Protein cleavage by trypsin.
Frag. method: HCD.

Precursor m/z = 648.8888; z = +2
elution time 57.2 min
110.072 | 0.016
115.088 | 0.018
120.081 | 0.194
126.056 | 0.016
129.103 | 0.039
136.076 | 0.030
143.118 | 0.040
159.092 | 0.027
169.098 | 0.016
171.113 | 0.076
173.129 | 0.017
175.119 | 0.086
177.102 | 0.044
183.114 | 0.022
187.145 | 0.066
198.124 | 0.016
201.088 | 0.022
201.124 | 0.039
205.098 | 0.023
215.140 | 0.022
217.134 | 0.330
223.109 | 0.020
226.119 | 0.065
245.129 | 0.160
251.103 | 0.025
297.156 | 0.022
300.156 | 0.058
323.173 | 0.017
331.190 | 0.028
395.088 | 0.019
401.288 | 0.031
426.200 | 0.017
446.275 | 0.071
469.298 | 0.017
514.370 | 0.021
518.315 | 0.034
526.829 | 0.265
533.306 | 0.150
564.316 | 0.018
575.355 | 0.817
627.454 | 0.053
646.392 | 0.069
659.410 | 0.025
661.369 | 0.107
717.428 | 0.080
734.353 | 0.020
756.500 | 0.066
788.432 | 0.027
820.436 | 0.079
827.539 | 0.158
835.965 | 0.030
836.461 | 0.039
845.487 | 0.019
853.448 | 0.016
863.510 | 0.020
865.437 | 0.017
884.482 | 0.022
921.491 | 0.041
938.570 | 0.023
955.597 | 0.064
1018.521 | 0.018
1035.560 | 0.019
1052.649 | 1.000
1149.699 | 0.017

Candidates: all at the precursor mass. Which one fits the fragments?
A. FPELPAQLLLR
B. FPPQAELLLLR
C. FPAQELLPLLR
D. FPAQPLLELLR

Result: B, FPPQAELLLLR.

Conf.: 0.99
Ion assignments: 1052.649 y9 | 575.355 y10^2 | 217.134 a2 | 526.829 y9^2 | 120.081 immonium F | 245.129 b2 | 827.539 y7 | 175.119 y1 | 756.500 y6 | 226.119 internal-PQ | 955.597 y8 | 627.454 y5 | 518.315 y9-NH3^2 | 401.288 y3 | 938.570 y8-NH3 | 201.088 internal-AE | 297.156 internal-PQA | 514.370 y4 | 323.173 internal-PPQ | 426.200 internal-PQAE | 469.298 y8-H2O^2 | 1149.699 y10 | 198.124 internal-PQ-CO